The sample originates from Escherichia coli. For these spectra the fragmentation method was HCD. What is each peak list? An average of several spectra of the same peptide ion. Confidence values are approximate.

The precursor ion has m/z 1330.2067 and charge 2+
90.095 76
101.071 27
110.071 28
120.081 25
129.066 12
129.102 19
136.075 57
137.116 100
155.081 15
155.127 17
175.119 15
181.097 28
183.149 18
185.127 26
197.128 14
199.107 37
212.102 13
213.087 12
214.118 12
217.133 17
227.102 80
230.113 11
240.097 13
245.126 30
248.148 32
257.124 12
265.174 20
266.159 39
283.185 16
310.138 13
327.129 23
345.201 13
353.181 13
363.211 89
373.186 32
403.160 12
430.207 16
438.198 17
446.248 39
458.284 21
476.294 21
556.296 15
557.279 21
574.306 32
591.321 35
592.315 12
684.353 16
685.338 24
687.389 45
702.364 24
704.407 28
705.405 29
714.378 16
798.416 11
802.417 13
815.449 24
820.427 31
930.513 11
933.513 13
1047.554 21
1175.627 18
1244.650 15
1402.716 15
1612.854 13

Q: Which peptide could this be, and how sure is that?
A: AGTPEK(+8)LDLNPIGTGPFQLQQYQK(+8)
Est. probability: 0.99

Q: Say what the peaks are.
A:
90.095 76 ?
101.071 27 a(2)
110.071 28 ?
120.081 25 imm F
129.066 12 b(2)
129.102 19 ?
136.075 57 imm Y
137.116 100 y(1)-H2O
155.081 15 ?
155.127 17 y(1)
175.119 15 ?
181.097 28 ?
183.149 18 ?
185.127 26 ?
197.128 14 ?
199.107 37 ?
212.102 13 b(3)-H2O
213.087 12 ?
214.118 12 ?
217.133 17 ?
227.102 80 ?
230.113 11 b(3)
240.097 13 ?
245.126 30 ?
248.148 32 ?
257.124 12 ?
265.174 20 y(2)-H2O
266.159 39 y(2)-NH3
283.185 16 y(2)
310.138 13 ?
327.129 23 ?
345.201 13 int(PEK(+8)-H2O)
353.181 13 ?
363.211 89 int(PEK(+8))
373.186 32 int(PFQ)
403.160 12 ?
430.207 16 int(GPFQ)
438.198 17 b(5)-H2O
446.248 39 y(3)
458.284 21 ?
476.294 21 int(PEK(+8)L)
556.296 15 y(4)-H2O
557.279 21 y(4)-NH3
574.306 32 y(4)
591.321 35 int(PEK(+8)LD)
592.315 12 b(6)
684.353 16 ?
685.338 24 y(5)-NH3
687.389 45 b(7)-H2O
702.364 24 y(5)
704.407 28 int(PEK(+8)LDL)
705.405 29 b(7)
714.378 16 ?
798.416 11 y(6)-NH3
802.417 13 b(8)-H2O
815.449 24 y(6)
820.427 31 b(8)
930.513 11 ?
933.513 13 b(9)
1047.554 21 b(10)
1175.627 18 ?
1244.650 15 y(10)
1402.716 15 y(12)
1612.854 13 y(14)

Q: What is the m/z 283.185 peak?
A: m/z 283.185 = y(2); the last 2 residues (QK), charge 1+.